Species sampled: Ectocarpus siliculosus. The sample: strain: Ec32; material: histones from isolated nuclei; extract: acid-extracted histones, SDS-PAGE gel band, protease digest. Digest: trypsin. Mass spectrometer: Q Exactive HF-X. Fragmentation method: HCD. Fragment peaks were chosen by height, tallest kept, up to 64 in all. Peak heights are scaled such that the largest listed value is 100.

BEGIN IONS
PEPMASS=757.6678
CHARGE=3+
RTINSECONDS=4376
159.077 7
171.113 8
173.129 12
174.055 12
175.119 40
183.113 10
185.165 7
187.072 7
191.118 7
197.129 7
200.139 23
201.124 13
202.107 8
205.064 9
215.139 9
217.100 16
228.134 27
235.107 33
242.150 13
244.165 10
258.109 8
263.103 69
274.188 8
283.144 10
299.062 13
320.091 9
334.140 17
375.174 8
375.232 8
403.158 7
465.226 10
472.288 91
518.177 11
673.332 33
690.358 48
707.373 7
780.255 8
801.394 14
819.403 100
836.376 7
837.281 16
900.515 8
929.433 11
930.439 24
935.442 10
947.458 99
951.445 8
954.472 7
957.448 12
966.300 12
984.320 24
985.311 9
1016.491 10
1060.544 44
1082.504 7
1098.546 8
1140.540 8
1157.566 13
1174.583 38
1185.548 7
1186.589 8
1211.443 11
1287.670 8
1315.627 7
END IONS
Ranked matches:
1. FDASDEDGM[Oxidation]INLQEW[Dioxidation]PTVR	good, 90%
Mods: oxidation on M9 and dioxidation on W15 | Chemical formula: C96H143N25O37S | Theoretical neutral mass: 2269.9797 Da | Mass error: +0.8 ppm | Matched intensity: 74% | Cleavages seen: 13 of 18 | From protein: Alkaline phosphatase (Esi_0016_0048, D7FLI4) | Protein positions: 253-271 | Taxon: Ectocarpus siliculosus | Observed mass: 2269.982 Da
Ion assignments: 159.08 internal AS, 173.13 internal TV-CO, 175.12 y1, 183.11 internal TV-H2O, 187.07 internal DA, 201.12 internal TV, 205.06 internal GM[Oxidation], 228.13 y4-NH3^2, 235.11 a2, 242.15 internal LQ, 258.11 internal QE, 263.10 b2, 274.19 y2, 320.09 internal DGM[Oxidation], 334.14 b3, 375.23 y3, 403.16 b4-H2O, 465.23 y7-H2O^2, 472.29 y4, 673.33 y5-NH3, 690.36 y5, 801.39 y6-H2O, 819.40 y6, 837.28 b8, 930.44 y7-NH3, 947.46 y7, 984.32 b9, 1060.54 y8, 1157.57 y9-NH3, 1174.58 y9, 1211.44 b11, 1287.67 y10